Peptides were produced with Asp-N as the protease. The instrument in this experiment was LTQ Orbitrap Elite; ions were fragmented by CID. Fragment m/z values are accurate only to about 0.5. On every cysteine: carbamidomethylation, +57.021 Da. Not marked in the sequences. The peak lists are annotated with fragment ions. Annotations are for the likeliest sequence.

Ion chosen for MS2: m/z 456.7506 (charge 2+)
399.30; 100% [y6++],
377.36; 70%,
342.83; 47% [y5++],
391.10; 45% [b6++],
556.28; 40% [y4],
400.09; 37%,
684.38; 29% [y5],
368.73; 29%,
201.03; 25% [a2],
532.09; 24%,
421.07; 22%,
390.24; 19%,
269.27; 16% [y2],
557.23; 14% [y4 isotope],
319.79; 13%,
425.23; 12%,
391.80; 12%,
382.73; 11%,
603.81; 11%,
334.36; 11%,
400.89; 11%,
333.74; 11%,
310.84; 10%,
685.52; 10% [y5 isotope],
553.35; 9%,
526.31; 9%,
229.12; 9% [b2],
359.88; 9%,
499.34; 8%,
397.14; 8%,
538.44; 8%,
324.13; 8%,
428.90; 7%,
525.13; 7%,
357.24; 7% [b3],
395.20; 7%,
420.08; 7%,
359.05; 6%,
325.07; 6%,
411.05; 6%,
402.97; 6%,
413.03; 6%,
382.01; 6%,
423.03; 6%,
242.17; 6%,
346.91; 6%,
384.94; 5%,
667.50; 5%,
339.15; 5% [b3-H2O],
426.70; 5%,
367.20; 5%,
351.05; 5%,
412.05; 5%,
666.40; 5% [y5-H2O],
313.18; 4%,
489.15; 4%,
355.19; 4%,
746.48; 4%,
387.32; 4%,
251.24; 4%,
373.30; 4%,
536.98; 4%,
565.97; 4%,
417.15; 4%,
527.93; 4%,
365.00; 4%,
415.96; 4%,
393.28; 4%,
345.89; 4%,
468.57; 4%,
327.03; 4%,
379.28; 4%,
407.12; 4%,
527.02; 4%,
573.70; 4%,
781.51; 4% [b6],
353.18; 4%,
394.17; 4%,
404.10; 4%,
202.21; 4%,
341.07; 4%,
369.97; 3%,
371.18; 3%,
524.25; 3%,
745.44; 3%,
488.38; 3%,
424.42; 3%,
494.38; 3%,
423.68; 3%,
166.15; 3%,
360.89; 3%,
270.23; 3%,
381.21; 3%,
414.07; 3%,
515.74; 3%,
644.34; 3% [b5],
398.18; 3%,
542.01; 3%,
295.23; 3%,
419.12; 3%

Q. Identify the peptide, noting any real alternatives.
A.
1. DLKTWHL, 0.95

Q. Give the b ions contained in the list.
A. b2, b3, b5 and b6.

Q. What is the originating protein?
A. Ceramide very long chain fatty acid hydroxylase scs7 (scs7, O13846), residues 301 to 307.

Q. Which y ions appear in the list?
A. y2, y4, y5 and y6.